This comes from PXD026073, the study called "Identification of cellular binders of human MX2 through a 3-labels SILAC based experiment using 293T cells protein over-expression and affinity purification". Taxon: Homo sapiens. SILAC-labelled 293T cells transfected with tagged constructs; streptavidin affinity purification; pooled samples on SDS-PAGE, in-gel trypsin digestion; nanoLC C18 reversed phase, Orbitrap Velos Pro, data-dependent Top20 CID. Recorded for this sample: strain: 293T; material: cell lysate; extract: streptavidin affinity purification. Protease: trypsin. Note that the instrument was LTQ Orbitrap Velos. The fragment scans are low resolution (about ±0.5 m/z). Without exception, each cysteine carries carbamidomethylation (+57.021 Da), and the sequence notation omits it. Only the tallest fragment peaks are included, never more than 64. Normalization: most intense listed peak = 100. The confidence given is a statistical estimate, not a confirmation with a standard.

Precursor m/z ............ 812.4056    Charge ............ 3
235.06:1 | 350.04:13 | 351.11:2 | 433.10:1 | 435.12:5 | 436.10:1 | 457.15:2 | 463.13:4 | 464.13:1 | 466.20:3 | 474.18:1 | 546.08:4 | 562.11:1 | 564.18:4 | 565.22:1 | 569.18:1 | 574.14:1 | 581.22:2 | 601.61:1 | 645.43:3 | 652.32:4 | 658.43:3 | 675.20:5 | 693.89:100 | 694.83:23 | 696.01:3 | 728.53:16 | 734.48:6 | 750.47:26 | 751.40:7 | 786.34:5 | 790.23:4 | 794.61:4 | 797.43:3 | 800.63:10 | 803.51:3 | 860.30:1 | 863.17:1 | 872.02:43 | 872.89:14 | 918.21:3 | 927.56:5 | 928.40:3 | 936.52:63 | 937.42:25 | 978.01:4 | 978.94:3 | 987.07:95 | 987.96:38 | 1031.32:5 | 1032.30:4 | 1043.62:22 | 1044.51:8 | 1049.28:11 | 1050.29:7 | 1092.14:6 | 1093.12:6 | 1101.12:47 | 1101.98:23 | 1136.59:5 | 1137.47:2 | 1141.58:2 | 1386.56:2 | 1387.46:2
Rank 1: YADLTEDQLPSCESLK(+4.03)DTIAR(+6.02), 99%
Calculated monoisotopic mass: 2434.1931 Da
Share of listed intensity explained: 69%
Cleavages seen: 11 of 20
Protein match: Phosphoglycerate mutase 1 (PGAM1, P18669)
Species: Homo sapiens
Measured neutral mass: 2434.195 Da
Order taken from the database: D7-Q8, S11-K16, T18-R21
Peak annotations: 350.04 b(3), 351.11 b(3) M+1, 435.12 a(4), 463.13 b(4), 464.13 b(4) M+1, 466.20 y(4), 564.18 b(5), 565.22 b(5) M+1, 581.22 y(5), 645.43 y(11)²⁺, 658.43 y(17)³⁺, 675.20 b(6)-H2O, 693.89 y(12)²⁺, 728.53 y(19)-H2O³⁺, 734.48 y(19)³⁺, 750.47 y(13)²⁺, 790.23 b(7)-H2O, 872.02 y(15)²⁺, 936.52 y(16)²⁺, 978.01 y(17)-H2O²⁺, 987.07 y(17)²⁺, 1031.32 b(9)-H2O, 1043.62 y(18)²⁺, 1049.28 b(9), 1050.29 b(9) M+1, 1101.12 y(19)²⁺, 1136.59 y(20)²⁺, 1386.56 y(12), 1387.46 y(12) M+1